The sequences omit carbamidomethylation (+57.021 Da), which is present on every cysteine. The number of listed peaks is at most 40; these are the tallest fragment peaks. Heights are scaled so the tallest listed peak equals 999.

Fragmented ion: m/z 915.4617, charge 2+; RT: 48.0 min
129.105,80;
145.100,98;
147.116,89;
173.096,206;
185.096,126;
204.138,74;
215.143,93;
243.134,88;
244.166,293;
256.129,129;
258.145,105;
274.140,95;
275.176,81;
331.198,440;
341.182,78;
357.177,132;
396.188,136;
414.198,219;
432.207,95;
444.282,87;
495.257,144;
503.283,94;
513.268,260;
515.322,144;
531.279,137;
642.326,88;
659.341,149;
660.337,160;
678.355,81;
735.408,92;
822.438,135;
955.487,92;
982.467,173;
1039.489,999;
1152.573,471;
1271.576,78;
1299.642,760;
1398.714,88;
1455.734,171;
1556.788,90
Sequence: TATTGVFLGCSGYALSPK (99%)
Modifications: only the fixed ones; Elemental formula: C81H128N20O26S; Theoretical neutral mass: 1828.9029 Da; Explained intensity: 78%; Backbone bonds with an ion: 15 of 17; Protein: DNA topoisomerase 1 (topA, A0A6L9JNB5); Position in protein: 610-627; Species: Photorhabdus laumondii; Precursor neutral mass: 1828.909 Da; Residues whose order the peaks leave open: T1-A2, G12-Y13
Annotation: y10 = 1039.489; y12 = 1299.642; y3 = 331.198; y2 = 244.166; b6-H2O = 513.268; b5-H2O = 414.198; b2 = 173.096; y9 = 982.467; y14 = 1455.734; b7-H2O = 660.337; y5 = 515.322; b6 = 531.279; y8 = 822.438; b4-H2O = 357.177; b3-H2O = 256.129; internal-SP = 185.096; internal-TGV = 258.145; a2 = 145.100; b3 = 274.140; b5 = 432.207; a6 = 503.283; y7 = 735.408; y15 = 1556.788; y1 = 147.116; y13 = 1398.714; y4 = 444.282; b7 = 678.355; y1-H2O = 129.105

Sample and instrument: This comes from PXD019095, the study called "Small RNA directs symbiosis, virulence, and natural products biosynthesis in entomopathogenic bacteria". Sampled organism(s): Photorhabdus laumondii. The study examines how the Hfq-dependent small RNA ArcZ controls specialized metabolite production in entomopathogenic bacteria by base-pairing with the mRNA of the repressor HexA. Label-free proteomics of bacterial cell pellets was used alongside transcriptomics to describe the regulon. Protein cleavage by trypsin. Measurements were performed with Q Exactive as the instrument.